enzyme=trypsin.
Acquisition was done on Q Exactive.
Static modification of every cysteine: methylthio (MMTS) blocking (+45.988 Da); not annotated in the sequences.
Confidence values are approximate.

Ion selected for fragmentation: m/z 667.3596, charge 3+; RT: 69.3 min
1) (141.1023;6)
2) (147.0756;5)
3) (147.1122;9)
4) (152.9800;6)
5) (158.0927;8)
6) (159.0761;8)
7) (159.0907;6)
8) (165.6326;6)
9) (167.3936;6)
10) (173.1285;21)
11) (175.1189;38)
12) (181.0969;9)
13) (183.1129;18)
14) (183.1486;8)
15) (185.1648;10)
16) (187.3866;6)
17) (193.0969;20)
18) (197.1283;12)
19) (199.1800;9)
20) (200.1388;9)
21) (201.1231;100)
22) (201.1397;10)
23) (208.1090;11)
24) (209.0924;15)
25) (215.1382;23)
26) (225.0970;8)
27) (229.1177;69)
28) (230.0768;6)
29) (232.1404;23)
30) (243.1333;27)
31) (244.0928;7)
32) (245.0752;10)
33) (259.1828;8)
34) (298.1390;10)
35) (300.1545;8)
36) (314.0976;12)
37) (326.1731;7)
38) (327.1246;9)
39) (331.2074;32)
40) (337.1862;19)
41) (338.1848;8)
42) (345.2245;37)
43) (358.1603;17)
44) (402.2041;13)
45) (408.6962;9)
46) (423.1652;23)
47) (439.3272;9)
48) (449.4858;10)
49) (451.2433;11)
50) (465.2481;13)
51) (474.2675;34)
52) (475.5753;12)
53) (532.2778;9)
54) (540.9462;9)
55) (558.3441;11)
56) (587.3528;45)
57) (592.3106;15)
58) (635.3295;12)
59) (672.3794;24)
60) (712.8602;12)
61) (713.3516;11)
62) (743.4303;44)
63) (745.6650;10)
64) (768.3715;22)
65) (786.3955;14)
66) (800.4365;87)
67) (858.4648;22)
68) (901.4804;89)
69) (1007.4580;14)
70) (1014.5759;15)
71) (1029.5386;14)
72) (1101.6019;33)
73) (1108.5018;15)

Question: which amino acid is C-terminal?
Arginine, R.

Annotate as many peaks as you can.
y1 +R (175.12), y2 +G (232.14), y3 +V (331.21), y5 +NI (558.34), y6 +N (672.38), y7 +A (743.43), y8 +G (800.44), y9 +T (901.48), y9^2 (451.24), y10 +L (1014.58), y11 +S (1101.60), b2 +VE (229.12), b7 (786.40), y1-17 (158.09), b7-18 (768.37), a2 (201.12), int TG (159.08), int LT-18 (197.13), int LT (215.14), int EI (243.13), int ED (245.08), int IED (358.16)

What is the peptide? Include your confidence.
{"VEIEDSIISLTGANNIVGR": 0.99}